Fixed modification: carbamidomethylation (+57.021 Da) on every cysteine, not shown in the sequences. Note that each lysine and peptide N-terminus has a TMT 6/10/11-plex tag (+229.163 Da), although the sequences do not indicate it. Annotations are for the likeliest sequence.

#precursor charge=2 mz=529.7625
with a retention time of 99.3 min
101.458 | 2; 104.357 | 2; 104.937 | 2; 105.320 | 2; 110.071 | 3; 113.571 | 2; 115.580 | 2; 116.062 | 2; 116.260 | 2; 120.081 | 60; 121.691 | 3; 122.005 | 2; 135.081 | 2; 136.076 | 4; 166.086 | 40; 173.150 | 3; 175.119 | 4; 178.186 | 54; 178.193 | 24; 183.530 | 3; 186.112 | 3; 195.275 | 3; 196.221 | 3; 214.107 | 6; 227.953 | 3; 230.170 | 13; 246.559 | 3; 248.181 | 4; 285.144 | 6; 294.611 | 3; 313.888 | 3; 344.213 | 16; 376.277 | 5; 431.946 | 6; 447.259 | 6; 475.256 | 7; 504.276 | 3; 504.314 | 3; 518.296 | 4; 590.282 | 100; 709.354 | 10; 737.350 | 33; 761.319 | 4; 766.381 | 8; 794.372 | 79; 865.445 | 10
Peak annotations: 166.086 is y1 +F, 344.213 is b1 +N, 475.256 is b2 +M, 590.282 is b3 +D, 737.350 is b4 +F, 794.372 is b5 +G, 447.259 is a2, 709.354 is a4, 766.381 is a5, 120.081 is imm. F, 230.170 is intact tag
Rank 1: NMDFGVF, probability 98%
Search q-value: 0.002; Source protein: Acid ceramidase (ASAH1, Q13510); Measured neutral mass: 1057.510 Da; Peptide ends: one end was not made by the enzyme; Residues the ladder does not order: none

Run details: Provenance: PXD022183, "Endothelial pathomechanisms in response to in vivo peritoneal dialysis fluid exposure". The material is from Homo sapiens. Protein digestion was performed with trypsin. Spectra were recorded on Q Exactive using HCD fragmentation.